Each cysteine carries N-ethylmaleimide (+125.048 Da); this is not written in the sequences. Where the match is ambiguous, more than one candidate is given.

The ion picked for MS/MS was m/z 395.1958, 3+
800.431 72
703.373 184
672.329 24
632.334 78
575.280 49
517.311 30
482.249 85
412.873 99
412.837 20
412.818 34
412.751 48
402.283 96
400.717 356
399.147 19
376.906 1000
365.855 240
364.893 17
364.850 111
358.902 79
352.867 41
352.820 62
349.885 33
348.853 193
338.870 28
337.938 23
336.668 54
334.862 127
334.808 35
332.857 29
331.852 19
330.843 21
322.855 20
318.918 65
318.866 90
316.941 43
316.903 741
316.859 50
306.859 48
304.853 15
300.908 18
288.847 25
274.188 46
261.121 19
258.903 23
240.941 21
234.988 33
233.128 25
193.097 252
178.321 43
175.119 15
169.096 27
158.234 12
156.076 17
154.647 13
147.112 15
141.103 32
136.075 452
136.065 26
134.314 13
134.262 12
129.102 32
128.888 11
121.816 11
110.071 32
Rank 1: GYYPADDVRK
Probability: 99%
Competing matches: none found
Modified residues: none | Monoisotopic mass: 1182.5669 Da | Mass error: -1.2 ppm | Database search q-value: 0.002 | Precursor neutral mass: 1182.566 Da | Order taken from the database: G1-Y2, V8-R9
What each peak is:
ion	m/z
y1-H2O	129.102
immonium Y	136.075
y1	147.112
a2	193.097
y7(2+)	400.717
y3	402.283
y8(2+)	482.249
y4	517.311
y5	632.334
y6	703.373
y7	800.431

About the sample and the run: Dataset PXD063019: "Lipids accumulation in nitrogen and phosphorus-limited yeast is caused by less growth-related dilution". The study covers Yarrowia lipolytica and Rhodotorula toruloides. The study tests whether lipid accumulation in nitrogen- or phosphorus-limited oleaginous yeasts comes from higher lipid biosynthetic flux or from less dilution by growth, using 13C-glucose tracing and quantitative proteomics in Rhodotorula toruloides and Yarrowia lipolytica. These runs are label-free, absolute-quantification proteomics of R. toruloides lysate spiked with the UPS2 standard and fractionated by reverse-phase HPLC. Conditions of this sample: strain: IFO0880; material: cells; method: label-free data-dependent acquisition, Orbitrap Fusion Lumos. For digestion, trypsin was used. Ion dissociation was performed by HCD.